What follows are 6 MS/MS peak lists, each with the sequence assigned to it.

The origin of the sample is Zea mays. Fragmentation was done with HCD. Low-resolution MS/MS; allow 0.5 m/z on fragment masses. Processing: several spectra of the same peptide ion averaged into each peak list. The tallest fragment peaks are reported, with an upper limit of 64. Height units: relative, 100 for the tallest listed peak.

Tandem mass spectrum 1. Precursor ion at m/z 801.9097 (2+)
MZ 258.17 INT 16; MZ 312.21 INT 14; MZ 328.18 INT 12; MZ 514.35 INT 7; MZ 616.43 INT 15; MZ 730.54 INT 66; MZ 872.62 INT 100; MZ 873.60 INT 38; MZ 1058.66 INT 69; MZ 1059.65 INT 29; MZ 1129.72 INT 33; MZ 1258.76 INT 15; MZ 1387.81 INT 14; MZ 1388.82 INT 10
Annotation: y6 = 616.43, y8 = 730.54, y10 = 872.62, y11 = 1058.66, y12 = 1129.72, y13 = 1258.76, y14 = 1387.81, b3-NH3 = 328.18, y10 13C = 873.60, y11 13C = 1059.65, y14 13C = 1388.82
Ranked matches:
#1 SQEEAWAAGGSGVLLK | 0.90
Formula: C70H111N19O24
Cleavages seen: 7 of 15
Order taken from the database: S1-Q2, S11-K16

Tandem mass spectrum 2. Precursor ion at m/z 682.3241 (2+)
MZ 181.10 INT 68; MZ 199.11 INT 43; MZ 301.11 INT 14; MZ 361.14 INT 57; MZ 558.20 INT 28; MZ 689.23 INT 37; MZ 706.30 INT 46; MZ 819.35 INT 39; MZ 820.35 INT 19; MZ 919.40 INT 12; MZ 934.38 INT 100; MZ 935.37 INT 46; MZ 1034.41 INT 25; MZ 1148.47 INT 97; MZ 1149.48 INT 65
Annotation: y3 = 361.14, y6 = 706.30, y7 = 819.35, y8 = 934.38, y10 = 1148.47, y6-NH3 = 689.23, b2-NH3 = 199.11, y7 13C = 820.35, y8 13C = 935.37, y10 13C = 1149.48
Ranked matches:
#1 SQDVDLDMVDVK | 0.90
Formula: C56H94N14O23S
Cleavages seen: 5 of 11
Order taken from the database: S1-Q2, D3-V4, D7-V9, D10-K12

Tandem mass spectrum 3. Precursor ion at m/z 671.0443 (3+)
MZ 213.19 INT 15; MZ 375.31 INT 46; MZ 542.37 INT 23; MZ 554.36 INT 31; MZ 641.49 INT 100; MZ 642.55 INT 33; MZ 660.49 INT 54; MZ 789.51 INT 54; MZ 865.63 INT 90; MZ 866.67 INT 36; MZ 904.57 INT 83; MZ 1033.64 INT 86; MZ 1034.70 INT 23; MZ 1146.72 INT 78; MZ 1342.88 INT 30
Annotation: y3 = 375.31, y6 = 660.49, y7 = 789.51, y8 = 904.57, y9 = 1033.64, y10 = 1146.72, y12 = 1342.88, b9 = 865.63, b11^2 = 554.36, a6 = 542.37, a7 = 641.49, b9 13C = 866.67, y9 13C = 1034.70
Ranked matches:
#1 RVVGSAVPVLEDEATLSLR | 0.90
Formula: C87H151N25O29
Cleavages seen: 7 of 18
Order taken from the database: R1-V7, P8-V9, A14-L16, S17-R19

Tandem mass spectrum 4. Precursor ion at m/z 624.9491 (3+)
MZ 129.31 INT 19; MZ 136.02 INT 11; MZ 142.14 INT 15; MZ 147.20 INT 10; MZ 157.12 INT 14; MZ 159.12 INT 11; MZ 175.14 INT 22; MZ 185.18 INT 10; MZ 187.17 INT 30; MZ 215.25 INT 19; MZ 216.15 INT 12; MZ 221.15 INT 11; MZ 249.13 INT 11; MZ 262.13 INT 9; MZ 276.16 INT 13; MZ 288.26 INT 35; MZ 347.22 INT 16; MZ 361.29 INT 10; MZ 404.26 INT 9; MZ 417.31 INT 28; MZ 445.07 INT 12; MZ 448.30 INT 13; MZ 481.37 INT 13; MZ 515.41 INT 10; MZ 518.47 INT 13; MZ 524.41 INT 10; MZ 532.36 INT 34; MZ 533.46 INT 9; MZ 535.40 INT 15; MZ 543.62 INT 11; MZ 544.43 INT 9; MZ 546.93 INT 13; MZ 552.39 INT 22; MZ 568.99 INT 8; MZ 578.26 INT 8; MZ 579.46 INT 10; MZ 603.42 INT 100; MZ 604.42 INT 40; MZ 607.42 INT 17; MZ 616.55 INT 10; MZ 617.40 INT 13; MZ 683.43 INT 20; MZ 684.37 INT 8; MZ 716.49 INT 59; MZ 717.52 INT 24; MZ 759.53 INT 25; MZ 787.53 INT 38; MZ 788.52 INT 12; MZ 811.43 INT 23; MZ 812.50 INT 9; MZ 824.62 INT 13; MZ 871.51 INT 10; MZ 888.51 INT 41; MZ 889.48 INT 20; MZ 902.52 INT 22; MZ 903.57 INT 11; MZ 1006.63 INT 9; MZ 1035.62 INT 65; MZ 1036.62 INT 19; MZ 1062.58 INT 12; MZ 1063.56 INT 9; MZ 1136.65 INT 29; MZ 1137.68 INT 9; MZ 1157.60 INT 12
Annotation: y1 = 175.14, y2 = 288.26, y3 = 417.31, y4 = 532.36, y5 = 603.42, y6 = 716.49, y7 = 787.53, y8 = 902.52, y9 = 1062.58, b4 = 481.37, b5 = 552.39, b6 = 683.43, b7 = 811.43, b10 = 1157.60, b10^2 = 579.46, y4 13C = 533.46, y5 13C = 604.42, b6 13C = 684.37, y6 13C = 717.52, y7 13C = 788.52, b7 13C = 812.50, y8 13C = 903.57, y9 13C = 1063.56
Ranked matches:
#1 SQQHAMQC(+57.02)DALADEIR | 0.99
Formula: C74H121N25O28S2
Cleavages seen: 12 of 15
Order taken from the database: S1-H4

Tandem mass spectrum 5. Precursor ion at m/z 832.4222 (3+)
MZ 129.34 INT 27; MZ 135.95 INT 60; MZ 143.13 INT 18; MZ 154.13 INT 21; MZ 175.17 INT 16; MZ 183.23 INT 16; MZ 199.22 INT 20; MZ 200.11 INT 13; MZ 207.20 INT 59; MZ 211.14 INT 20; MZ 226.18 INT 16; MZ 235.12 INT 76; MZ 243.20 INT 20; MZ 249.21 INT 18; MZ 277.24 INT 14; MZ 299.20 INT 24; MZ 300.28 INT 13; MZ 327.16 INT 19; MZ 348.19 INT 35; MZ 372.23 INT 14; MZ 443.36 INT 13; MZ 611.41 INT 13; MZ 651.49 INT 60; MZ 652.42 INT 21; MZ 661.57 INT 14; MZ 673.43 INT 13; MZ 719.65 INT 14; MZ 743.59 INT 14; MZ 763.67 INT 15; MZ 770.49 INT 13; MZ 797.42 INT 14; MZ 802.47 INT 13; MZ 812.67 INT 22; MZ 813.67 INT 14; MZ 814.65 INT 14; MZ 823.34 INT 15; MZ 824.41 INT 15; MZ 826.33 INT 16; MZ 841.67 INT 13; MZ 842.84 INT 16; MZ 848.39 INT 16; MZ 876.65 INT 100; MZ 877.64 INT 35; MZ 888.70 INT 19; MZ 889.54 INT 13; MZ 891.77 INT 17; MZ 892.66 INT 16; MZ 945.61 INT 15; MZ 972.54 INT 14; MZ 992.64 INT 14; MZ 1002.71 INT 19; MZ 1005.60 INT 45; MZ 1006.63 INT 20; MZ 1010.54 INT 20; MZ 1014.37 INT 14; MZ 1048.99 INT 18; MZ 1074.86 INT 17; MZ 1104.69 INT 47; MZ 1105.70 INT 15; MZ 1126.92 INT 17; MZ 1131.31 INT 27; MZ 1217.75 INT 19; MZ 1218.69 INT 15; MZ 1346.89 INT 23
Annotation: y1 = 175.17, y6 = 651.49, y8 = 876.65, y9 = 1005.60, y10 = 1104.69, y11 = 1217.75, y12 = 1346.89, y15^2 = 824.41, y17^2 = 945.61, y19^2 = 1074.86, y20^2 = 1131.31, b2 = 235.12, b3 = 348.19, b7 = 848.39, a2 = 207.20, y6 13C = 652.42, y8 13C = 877.64, y9 13C = 1006.63, y10 13C = 1105.70, y11 13C = 1218.69
Ranked matches:
#1 SM(+15.99)LEELEGMLEIVEPQPPGKPR | 0.99
Formula: C108H179N27O36S2
Cleavages seen: 11 of 21
Order taken from the database: S1-M2, L6-E7, G8-L10, P15-Q16, P17-P21

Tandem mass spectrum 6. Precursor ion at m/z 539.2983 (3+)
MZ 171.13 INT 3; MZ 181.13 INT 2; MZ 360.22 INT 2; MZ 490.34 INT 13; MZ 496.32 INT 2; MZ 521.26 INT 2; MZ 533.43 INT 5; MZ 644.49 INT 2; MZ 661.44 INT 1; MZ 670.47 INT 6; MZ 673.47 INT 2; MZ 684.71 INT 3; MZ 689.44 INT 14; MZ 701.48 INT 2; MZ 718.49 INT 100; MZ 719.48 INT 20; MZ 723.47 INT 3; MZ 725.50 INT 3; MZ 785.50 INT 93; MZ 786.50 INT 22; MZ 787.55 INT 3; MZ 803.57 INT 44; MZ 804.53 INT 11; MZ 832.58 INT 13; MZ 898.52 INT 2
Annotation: y7 = 785.50, y8 = 898.52, b6 = 718.49, y6-H2O = 670.47, b6-NH3 = 701.48, a7 = 803.57, y4 or b4 = 490.34, precursor-H2O^3 = 533.43, b6 13C = 719.48, y7 13C = 786.50
Ranked matches:
#1 RIYGDIIPPTLSDR | 0.90
Formula: C72H118N20O22
Cleavages seen: 2 of 13
Order taken from the database: R1-I6, P8-R14